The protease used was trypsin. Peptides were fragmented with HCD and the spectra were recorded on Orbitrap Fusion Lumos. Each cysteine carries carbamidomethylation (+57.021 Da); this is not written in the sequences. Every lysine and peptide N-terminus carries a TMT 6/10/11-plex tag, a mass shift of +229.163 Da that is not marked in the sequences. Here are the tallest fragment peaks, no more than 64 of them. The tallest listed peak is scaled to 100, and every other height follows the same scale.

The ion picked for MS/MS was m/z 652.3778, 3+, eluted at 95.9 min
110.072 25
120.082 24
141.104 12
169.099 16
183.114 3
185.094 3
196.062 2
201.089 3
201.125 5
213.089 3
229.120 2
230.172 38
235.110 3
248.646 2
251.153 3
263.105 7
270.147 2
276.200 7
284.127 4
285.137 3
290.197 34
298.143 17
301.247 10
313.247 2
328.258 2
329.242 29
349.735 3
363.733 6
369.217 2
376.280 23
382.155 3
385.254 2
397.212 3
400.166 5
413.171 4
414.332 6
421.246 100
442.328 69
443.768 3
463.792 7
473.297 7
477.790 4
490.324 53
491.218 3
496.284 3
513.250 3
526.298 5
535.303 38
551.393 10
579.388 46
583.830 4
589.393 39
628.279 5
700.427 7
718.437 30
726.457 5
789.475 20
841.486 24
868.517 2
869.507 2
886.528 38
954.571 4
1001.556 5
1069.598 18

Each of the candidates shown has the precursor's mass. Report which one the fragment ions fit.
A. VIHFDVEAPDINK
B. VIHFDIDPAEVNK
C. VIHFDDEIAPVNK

(B)
Looking at matched b and y ions, we get 15 for A, 21 for B and 11 for C.

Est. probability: 99%
Explained peaks: 421.246: b5++, 442.328: b2, 490.324: y2, 579.388: b3, 589.393: y3, 535.303: b7++, 886.528: y6, 230.172: whole tag, 290.197: b3++, 718.437: y4, 329.242: b1, 110.072: imm H, 841.486: b5, 120.082: imm F, 376.280: y1, 789.475: y5, 1069.598: b7, 298.143: internal PAE, 169.099: internal PA, 141.104: internal PA-CO, 551.393: a3, 301.247: a1, 263.105: internal FD, 700.427: y4-H2O, 473.297: y2-NH3, 363.733: b4++, 414.332: a2, 1001.556: y7, 201.125: internal DI-CO, 526.298: b7-H2O++, 726.457: b4, 400.166: internal HFD, 284.127: internal DPA, 583.830: b8++, 413.171: internal DPAE, 954.571: b6, 477.790: b6++, 213.089: internal DP, 491.218: internal FDID, 443.768: y6++, 251.153: internal IH, 235.110: internal FD-CO, 285.137: internal HF, 513.250: internal IHFD, 185.094: internal DP-CO, 397.212: internal IDPA, 201.089: internal AE, 869.507: y6-NH3, 229.120: internal DI, 868.517: y6-H2O